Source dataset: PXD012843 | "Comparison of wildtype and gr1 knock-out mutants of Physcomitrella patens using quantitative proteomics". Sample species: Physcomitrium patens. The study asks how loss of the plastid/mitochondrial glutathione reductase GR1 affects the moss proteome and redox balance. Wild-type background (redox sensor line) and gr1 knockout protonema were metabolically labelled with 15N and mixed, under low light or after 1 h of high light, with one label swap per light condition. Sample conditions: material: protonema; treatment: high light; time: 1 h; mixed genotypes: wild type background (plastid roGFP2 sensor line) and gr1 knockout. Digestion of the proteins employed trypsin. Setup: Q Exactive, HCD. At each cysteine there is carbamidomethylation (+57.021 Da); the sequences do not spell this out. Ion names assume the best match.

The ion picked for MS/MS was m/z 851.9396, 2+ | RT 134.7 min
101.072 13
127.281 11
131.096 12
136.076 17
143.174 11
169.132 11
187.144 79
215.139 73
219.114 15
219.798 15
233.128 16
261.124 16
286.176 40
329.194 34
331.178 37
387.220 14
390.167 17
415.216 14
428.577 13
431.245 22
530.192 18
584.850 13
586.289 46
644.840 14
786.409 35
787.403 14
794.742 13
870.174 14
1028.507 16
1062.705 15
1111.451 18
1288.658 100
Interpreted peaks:
y3 +PGR 329.194
y6 +GAE 586.289
y8 +TV 786.409
y12 1288.658
y12++ 644.840
b2 +TI 215.139
b3 +A 286.176
b4 +E 415.216
a2 187.144
int PY-CO 233.128
int PY 261.124
int EPY 390.167
imm Y 136.076
Best match: TIAEPYELTVGAEPGR (confidence 90%)
PTMs: none
Formula: C75H119N19O26
Precursor mass error: +4.3 ppm
Share of listed intensity explained: 63%
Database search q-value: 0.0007
Observed mass: 1701.865 Da